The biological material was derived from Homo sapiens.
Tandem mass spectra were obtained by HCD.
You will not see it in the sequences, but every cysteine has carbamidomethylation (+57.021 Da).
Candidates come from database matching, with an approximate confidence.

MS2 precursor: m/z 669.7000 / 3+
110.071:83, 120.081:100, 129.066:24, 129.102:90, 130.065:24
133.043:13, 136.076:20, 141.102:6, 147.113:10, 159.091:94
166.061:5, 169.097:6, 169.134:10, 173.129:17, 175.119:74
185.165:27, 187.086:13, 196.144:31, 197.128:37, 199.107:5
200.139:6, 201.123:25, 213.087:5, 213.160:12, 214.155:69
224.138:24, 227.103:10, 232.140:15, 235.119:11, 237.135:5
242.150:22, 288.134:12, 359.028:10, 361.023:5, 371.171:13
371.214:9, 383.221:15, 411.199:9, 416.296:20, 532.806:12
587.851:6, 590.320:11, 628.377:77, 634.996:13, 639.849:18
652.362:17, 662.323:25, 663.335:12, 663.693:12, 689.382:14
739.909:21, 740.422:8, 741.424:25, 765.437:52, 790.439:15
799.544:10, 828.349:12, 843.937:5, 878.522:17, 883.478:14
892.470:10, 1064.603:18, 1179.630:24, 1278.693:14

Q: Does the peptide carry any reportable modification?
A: None to report.

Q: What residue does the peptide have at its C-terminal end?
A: Arginine, i.e. R.

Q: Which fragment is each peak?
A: 175.119 y1 +R, 416.296 y3 +LK, 628.377 y5 +PD, 765.437 y6 +H, 383.221 y6 2+, 878.522 y7 +I, 1064.603 y8 +W, 532.806 y8 2+, 1179.630 y9 +D, 590.320 y9 2+, 1278.693 y10 +V, 639.849 y10 2+, 689.382 y11 2+ +V, 739.909 y12 2+ +T, 790.439 y13 2+ +T, 883.478 y14 2+ +W, 242.150 b2 +QI, 200.139 y3-NH3 2+, 224.138 b2-H2O, 411.199 b3-NH3, 843.937 b14-H2O 2+, 214.155 a2, 663.693 precursor-H2O 3+, 173.129 TV-CO internal, 201.123 TV internal, 213.087 PD internal, 235.119 HP internal, 288.134 WT internal, 110.071 imm(H), 159.091 imm(W)

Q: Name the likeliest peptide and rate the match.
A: QIWTTVVDWIHPDLKR 0.99